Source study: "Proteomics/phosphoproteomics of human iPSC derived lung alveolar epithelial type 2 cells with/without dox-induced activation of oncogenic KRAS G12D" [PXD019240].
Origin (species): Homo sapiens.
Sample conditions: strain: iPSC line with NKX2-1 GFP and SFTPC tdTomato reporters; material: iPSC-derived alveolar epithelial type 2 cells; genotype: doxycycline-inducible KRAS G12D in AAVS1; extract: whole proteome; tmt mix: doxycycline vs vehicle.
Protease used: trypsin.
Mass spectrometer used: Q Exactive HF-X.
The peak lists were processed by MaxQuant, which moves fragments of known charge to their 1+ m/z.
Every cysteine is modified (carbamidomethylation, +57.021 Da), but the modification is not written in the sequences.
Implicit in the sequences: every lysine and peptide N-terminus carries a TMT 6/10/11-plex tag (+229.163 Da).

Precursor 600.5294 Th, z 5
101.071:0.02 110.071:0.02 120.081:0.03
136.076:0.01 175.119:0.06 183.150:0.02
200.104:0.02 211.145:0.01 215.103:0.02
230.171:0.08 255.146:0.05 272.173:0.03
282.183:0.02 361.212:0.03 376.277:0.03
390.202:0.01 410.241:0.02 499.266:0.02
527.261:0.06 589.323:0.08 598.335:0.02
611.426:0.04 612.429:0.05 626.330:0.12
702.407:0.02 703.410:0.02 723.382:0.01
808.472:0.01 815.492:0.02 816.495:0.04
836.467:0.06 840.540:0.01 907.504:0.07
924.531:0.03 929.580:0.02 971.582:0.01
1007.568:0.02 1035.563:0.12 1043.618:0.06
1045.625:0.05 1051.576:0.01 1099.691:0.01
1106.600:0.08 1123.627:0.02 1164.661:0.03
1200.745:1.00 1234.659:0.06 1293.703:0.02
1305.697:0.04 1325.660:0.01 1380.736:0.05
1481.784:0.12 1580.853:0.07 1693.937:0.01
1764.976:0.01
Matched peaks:
y1 +R	175.119
y6	1051.576
y7 +L	1164.661
y8 +E	1293.703
y9 +S	1380.736
y10 +T	1481.784
y11 +V	1580.853
y12 +L	1693.937
y13 +A	1764.976
b1 +C	390.202
b2 +H	527.261
b3 +V	626.330
b4 +P	723.382
b5 +L	836.467
b6 +A	907.504
b7 +Q	1035.563
b8 +A	1106.600
b9 +Q	1234.659
b10 +A	1305.697
a2	499.266
a3	598.335
a5	808.472
a7	1007.568
internal-PLA	282.183
internal-PLAQ	410.241
immonium Q	101.071
immonium H	110.071
immonium F	120.081
tag ion	230.171
Peptide matches:
1. CHVPLAQAQALVTSELEKFQDR 99%
Molecular formula: C126[13C]8H218N34[15N]2O39S | Calculated monoisotopic mass: 2997.6112 Da | Mass error: -0.2 ppm | Intensity explained: 42% | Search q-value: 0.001 | Protein match: Protein FAM136A (FAM136A, Q96C01) | Residues whose order the peaks leave open: E17-D21